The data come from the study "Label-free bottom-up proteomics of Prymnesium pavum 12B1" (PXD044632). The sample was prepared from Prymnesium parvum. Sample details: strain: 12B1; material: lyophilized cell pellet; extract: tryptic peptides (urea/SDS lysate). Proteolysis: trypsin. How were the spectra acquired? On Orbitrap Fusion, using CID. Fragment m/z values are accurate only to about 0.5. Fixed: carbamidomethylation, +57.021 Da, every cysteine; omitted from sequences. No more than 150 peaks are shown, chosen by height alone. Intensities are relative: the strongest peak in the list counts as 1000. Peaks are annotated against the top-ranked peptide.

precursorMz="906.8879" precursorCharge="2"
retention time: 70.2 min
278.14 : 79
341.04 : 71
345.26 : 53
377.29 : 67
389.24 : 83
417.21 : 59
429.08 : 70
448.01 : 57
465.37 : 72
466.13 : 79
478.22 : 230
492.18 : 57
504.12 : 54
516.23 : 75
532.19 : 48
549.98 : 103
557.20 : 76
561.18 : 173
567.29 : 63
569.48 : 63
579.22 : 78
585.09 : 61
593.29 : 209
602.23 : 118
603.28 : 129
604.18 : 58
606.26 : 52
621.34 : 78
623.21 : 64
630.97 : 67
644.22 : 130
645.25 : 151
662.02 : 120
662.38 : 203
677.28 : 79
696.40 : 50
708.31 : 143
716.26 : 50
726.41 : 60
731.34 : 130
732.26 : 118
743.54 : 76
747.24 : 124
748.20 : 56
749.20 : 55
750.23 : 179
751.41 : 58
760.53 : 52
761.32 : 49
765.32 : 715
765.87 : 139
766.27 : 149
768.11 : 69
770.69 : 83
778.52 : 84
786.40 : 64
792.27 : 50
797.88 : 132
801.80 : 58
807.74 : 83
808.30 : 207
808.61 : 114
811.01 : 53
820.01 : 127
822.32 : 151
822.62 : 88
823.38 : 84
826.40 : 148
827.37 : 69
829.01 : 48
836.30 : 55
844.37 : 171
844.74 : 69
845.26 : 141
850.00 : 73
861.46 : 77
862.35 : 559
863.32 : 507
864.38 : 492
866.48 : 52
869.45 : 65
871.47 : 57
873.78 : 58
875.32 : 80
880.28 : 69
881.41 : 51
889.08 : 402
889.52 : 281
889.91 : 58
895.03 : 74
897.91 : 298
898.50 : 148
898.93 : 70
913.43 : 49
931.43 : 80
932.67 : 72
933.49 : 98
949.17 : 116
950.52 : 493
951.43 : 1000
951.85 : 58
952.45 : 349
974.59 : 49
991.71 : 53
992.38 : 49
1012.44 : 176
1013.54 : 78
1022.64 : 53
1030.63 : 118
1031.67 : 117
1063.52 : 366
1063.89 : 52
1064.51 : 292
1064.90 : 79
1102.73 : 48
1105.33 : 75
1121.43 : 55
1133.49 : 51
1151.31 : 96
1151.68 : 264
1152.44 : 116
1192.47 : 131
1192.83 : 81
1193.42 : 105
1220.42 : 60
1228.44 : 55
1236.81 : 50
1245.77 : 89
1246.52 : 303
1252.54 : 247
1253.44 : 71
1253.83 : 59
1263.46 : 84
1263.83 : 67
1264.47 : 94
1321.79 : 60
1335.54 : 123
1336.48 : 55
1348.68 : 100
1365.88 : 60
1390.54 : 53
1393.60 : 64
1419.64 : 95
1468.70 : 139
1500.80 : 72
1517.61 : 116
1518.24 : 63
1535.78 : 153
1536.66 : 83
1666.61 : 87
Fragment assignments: y4 492.18 | y5 +T 593.29 | y6 +D 708.31 | y7 +G 765.32 | y8 +V 864.38 | y9 +S 951.43 | y10 +L 1064.51 | y11 +S 1151.68 | y12 +T 1252.54 | b5 561.18 | b6 +T 662.38 | b8 +SL 862.35 | b12 1220.42 | b16 1666.61 | y11-H2O 1133.49 | y13-NH3 1348.68 | b6-H2O 644.22 | b7-H2O 731.34 | b8-H2O 844.37 | b9-H2O 931.43 | a12 1192.47 | precursor-H2O^2 897.91 | y12+i 1253.44
Suggested sequence: DCGDLTSLSVGDTCQGK 0.99
Formula: C70H117N21O31S2
Share of listed intensity explained: 31%
Cleavages seen: 10 of 16
Protein match: Uncharacterized protein (AB1Y20_014752, A0AB34IE93)
Protein positions: 17-33
Protein's organism: Prymnesium parvum
Observed mass: 1811.761 Da
Stretches of unproven order: D1-L5, C14-G16